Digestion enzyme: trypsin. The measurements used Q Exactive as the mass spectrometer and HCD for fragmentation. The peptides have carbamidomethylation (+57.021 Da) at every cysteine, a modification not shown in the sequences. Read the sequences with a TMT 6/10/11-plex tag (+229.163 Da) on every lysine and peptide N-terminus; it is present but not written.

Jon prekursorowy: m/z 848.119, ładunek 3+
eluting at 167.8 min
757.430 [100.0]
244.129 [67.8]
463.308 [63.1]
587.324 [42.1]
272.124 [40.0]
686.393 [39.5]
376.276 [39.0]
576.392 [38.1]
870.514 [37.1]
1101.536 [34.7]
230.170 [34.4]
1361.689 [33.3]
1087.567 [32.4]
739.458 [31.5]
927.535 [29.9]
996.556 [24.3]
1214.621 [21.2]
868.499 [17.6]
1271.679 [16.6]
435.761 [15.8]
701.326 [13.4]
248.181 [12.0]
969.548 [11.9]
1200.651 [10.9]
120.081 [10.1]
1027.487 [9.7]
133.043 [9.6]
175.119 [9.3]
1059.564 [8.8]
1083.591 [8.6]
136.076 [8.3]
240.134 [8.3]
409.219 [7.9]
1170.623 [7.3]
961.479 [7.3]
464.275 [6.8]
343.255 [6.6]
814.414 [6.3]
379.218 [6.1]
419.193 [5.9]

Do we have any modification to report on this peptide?
None.

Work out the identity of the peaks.
376.276: y1 +K, 463.308: y2 +S, 576.392: y3 +L, 739.458: y4 +Y, 868.499: y5 +E, 969.548: y6 +T, 1083.591: y7 +N, 1170.623: y8 +S, 343.255: b1 +L, 587.324: b3 +ED, 686.393: b4 +V, 757.430: b5 +A, 870.514: b6 +L, 927.535: b7 +G, 1087.567: b8 +C, 1200.651: b9 +L, 1271.679: b10 +A, 133.043: immonium C(cam), 136.076: immonium Y, 230.170: whole tag

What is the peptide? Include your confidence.
1) LEDVALGCLATSNTEYLSK (confidence 0.99)

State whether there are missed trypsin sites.
None.